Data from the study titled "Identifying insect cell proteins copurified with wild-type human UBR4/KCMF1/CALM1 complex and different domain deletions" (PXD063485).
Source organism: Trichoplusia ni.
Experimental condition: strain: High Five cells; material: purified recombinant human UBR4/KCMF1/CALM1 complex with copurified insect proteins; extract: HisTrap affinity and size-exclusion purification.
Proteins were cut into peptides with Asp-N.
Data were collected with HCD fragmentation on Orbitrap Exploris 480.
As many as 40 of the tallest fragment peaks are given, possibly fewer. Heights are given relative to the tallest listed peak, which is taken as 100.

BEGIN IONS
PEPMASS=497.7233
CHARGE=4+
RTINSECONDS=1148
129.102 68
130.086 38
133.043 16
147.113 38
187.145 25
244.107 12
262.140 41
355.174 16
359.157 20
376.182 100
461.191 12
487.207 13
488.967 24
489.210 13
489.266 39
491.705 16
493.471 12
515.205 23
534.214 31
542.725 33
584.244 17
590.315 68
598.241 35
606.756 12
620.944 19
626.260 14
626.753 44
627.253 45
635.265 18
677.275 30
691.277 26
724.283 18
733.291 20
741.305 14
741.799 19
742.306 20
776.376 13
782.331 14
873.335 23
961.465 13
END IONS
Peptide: QSRC[+57.0215]PTC[+57.0215]HGQGETINDK (0.99)
Chemical formula: C77H126N28O30S2
Calculated mass: 1986.8636 Da
Cleavages seen: 9 of 16
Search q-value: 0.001
Annotated peaks: 147.113 -> y1+; 262.140 -> y2+; 376.182 -> y3+; 489.266 -> y4+; 590.315 -> y5+; 776.376 -> y7+; 961.465 -> y9+; 542.725 -> b9++; 606.756 -> b10++; 635.265 -> b11++; 129.102 -> y1-H2O+; 130.086 -> y1-NH3+; 359.157 -> y3-NH3+; 355.174 -> b3-NH3+; 515.205 -> b4-NH3+; 873.335 -> b7-NH3+; 534.214 -> b9-NH3++; 598.241 -> b10-NH3++; 626.260 -> b11-H2O++; 626.753 -> b11-NH3++; 691.277 -> b12-NH3++; 741.305 -> b13-H2O++; 741.799 -> b13-NH3++; 493.471 -> prec-NH3++++; 133.043 -> imm. C(cam); 627.253 -> b11-NH3++ isotope; 742.306 -> b13-NH3++ isotope